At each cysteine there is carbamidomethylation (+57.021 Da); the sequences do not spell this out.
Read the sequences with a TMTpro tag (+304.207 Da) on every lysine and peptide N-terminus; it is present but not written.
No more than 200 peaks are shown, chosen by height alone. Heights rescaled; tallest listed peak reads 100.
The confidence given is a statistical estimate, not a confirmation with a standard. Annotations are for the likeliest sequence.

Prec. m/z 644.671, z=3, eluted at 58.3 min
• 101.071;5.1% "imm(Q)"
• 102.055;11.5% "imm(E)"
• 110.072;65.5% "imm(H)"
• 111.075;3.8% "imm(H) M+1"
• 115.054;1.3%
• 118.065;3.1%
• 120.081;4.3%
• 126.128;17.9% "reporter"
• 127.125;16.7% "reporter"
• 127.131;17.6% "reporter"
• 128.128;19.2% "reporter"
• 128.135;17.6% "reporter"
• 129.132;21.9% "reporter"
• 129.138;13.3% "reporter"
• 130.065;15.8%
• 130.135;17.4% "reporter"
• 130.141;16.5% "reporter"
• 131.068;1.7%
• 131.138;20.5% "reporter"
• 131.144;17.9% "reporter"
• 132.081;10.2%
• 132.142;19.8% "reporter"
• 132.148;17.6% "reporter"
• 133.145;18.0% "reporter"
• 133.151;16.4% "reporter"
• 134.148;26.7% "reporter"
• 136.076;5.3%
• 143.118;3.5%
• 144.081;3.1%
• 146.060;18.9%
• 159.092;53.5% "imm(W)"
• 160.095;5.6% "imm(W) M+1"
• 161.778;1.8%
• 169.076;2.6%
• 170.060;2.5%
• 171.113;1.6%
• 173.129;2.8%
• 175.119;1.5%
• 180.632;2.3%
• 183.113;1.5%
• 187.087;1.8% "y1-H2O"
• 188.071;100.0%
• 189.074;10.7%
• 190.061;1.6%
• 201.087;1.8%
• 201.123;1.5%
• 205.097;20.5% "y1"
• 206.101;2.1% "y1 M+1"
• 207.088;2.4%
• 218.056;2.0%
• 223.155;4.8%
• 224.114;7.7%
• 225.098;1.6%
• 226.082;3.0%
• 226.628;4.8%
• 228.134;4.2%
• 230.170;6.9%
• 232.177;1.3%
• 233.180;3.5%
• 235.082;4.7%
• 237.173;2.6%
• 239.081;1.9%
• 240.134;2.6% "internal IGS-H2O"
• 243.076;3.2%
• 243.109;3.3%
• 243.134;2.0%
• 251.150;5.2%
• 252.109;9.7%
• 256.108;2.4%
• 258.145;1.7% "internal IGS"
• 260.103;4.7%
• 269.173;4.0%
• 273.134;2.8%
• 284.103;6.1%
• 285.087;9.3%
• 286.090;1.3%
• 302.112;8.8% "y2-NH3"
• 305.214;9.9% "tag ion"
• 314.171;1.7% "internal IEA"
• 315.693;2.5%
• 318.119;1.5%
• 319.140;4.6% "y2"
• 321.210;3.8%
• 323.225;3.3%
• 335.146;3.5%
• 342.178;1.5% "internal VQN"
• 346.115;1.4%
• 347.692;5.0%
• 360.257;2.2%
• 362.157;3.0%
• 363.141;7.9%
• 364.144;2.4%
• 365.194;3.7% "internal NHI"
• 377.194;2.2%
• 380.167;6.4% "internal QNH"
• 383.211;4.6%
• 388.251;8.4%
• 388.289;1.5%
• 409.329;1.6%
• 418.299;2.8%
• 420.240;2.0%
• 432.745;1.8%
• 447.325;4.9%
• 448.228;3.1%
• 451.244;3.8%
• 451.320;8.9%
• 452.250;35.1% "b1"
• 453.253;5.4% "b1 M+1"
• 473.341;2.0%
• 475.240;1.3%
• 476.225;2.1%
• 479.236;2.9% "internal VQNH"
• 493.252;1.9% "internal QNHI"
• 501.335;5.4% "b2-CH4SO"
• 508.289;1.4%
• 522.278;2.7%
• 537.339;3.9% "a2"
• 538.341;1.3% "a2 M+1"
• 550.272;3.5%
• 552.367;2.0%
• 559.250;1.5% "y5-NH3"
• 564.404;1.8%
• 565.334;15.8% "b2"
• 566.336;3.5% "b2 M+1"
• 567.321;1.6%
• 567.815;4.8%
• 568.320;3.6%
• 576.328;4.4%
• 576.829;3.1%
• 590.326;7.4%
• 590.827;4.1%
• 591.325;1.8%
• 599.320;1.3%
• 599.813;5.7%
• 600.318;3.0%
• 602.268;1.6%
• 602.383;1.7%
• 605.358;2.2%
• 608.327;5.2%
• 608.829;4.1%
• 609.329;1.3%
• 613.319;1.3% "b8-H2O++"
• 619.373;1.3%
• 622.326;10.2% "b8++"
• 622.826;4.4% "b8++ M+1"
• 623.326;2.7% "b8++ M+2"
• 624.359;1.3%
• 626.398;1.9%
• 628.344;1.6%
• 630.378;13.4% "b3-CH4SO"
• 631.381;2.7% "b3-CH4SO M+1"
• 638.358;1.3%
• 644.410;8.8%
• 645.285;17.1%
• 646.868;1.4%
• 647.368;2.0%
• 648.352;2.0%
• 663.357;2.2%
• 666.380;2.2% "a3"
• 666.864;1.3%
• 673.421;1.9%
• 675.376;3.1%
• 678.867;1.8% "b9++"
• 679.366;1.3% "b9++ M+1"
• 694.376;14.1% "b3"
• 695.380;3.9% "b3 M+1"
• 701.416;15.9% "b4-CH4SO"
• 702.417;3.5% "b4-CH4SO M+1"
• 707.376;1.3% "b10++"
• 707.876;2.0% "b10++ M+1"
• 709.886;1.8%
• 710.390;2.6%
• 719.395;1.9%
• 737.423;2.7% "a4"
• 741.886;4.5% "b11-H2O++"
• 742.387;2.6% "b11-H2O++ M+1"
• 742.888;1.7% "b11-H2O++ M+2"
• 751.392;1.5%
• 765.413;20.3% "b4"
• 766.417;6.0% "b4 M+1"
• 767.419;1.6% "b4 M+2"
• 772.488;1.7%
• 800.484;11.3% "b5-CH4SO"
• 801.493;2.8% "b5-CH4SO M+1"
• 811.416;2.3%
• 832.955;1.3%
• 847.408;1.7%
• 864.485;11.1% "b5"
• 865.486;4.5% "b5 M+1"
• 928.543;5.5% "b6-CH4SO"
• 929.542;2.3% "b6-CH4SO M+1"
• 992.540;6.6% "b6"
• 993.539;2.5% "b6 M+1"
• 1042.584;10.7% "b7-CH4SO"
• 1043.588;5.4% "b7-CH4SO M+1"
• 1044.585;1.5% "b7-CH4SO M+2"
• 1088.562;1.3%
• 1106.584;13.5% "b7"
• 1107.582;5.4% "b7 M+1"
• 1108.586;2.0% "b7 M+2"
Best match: M(+15.99)IEAVQNHIGSLNW (99%)
Modifications: oxidation on M1; Chemical formula: C79[13C]7H135N21[15N]2O25S; Explained intensity: 60%; Backbone bonds with an ion: 12 of 13; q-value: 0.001; Protein match: Thioredoxin reductase 1, cytoplasmic (TXNRD1, Q16881); Residues: 251-264; Taxon: Homo sapiens; Order not shown by the fragments: S11-L12

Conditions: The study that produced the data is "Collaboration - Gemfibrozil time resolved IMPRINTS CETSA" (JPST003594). Taxon: Homo sapiens. Protease for the digest: trypsin. Instrument and fragmentation method: Q Exactive, HCD.